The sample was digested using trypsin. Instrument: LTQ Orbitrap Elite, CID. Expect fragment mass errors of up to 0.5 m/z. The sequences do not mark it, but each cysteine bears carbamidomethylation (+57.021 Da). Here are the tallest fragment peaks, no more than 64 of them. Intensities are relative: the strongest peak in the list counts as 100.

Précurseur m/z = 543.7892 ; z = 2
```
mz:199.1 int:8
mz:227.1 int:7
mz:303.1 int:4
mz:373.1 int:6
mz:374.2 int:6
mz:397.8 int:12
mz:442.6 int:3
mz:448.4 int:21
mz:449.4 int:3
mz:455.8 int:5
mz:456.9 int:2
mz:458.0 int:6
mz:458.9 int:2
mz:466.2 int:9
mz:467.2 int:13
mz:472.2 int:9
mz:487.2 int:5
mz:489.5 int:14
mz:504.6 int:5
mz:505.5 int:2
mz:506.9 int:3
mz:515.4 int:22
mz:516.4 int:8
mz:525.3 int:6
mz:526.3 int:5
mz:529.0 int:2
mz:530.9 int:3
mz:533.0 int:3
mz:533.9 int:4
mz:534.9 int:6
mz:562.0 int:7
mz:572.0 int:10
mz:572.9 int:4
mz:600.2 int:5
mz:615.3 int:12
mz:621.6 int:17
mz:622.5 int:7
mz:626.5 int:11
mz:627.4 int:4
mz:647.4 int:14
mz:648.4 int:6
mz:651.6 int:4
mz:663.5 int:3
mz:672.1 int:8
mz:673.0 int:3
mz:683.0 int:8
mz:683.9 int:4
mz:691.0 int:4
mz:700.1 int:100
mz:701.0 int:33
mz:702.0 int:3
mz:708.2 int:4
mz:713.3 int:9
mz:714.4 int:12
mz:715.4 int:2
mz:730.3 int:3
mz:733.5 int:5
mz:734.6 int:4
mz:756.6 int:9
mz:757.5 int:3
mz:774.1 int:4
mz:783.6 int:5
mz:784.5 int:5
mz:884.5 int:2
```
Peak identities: 303.1 y2 +QR; 374.2 y3 +A; 487.2 y4 +I; 615.3 y6 +GA; 714.4 y7 +V; 884.5 y9 +GI; 373.1 b3 +[Acetyl]-CGI; 472.2 b4 +V; 600.2 b6 +GA; 713.3 b7 +I; 784.5 b8 +A; 715.4 y7 13C
Assignment: [Acetyl]-CGIVGAIAQR [90%]
Matched intensity: 14%
Observed mass: 1085.564 Da
Order not shown by the fragments: G2-I3, G5-A6, Q9-R10